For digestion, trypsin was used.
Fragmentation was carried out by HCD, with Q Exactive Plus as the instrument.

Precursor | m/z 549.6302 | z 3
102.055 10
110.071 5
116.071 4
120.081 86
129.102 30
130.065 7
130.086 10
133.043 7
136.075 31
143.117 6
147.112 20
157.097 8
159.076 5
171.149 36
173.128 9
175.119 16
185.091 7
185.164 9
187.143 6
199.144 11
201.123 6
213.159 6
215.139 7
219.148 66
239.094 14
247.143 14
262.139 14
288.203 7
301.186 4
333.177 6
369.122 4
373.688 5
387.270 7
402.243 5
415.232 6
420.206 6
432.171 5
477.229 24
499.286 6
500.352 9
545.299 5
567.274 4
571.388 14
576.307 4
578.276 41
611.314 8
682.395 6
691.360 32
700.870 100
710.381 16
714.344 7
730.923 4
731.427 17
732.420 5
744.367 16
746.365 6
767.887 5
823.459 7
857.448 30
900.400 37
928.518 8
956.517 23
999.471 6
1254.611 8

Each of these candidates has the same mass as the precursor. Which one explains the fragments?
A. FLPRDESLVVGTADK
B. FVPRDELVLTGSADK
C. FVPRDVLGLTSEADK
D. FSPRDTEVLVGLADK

B, sequence FVPRDELVLTGSADK. Matches among the b and y ions: 3 for A, 12 for B, 6 for C and 3 for D.

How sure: confident
Peak labels:
700.870 y13²⁺
120.081 imm. F
219.148 a2
578.276 y6
691.360 y7
857.448 b7
129.102 y1-H2O
477.229 y5
956.517 b8
147.112 y1
744.367 b6
710.381 internal PRDELV
262.139 y2
247.143 b2
102.055 imm. E
130.086 y1-NH3
185.164 internal LV-CO
928.518 a8
611.314 internal PRDEL
215.139 internal LT
187.143 internal LT-CO
213.159 internal LV
333.177 y3
420.206 y4
159.076 internal TG
Probably mixed in: LYKEDPPAC[+57.0215]AIVLR/3 at m/z 548.96, with y1 175.119, y2 288.203, y3 387.270, y4 500.352, y5 571.388, b6 746.365